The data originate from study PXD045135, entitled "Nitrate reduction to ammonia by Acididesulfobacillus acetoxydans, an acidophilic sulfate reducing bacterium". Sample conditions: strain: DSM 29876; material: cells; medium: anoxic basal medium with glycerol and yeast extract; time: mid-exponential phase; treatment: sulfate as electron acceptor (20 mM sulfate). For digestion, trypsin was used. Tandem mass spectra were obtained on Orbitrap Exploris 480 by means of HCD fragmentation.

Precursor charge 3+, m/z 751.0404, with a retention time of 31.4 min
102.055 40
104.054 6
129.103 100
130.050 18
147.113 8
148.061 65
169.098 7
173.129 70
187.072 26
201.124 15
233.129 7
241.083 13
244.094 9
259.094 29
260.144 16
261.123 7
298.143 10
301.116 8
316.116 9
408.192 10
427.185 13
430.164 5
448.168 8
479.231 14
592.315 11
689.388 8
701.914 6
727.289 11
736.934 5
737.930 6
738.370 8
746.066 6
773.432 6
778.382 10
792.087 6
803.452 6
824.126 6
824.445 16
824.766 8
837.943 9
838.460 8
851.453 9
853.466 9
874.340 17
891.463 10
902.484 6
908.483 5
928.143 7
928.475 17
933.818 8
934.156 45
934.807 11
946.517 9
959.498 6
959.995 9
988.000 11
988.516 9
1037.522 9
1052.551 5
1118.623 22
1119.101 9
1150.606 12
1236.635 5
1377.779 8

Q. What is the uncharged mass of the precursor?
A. 2250.099 Da = 3 × (m/z − 1.00728).

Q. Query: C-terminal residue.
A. Residue: glutamate (E).

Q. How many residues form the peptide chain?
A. Length: 21 residues.

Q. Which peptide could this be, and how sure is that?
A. MKPYFALGELKVPAEEGGGEE [0.99]

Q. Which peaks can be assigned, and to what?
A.
Imm-E	102.055
Imm-M	104.054
y1-H2O+	130.050
y1+	148.061
internal-EGG	244.094
y2-H2O+	259.094
b2+	260.144
internal-PAE	298.143
internal-EGGG	301.116
y3-H2O+	316.116
internal-PYF	408.192
internal-PAEE	427.185
y5-H2O+	430.164
y5+	448.168
internal-PYFA	479.231
internal-PYFAL	592.315
b12++	689.388
b6+	738.370
b14++	773.432
b15++	837.943
b7+	851.453
y9+	874.340
b8-NH3+	891.463
b16++	902.484
b8+	908.483
b18++	959.498
b18++ 13C	959.995
b19++	988.000
b9+	1037.522
b20++	1052.551
b10+	1150.606
b12+	1377.779

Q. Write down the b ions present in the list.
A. b2, b6, b7, b8, b9, b10, b12, b14, b15, b16, b18, b19 and b20.

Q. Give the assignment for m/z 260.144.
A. The m/z 260.144 peak is b2+, meaning the first 2 residues (MK), charge 1+.

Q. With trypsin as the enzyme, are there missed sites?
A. 1, on the C-terminal side of K11.

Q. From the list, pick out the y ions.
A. y1, y5 and y9.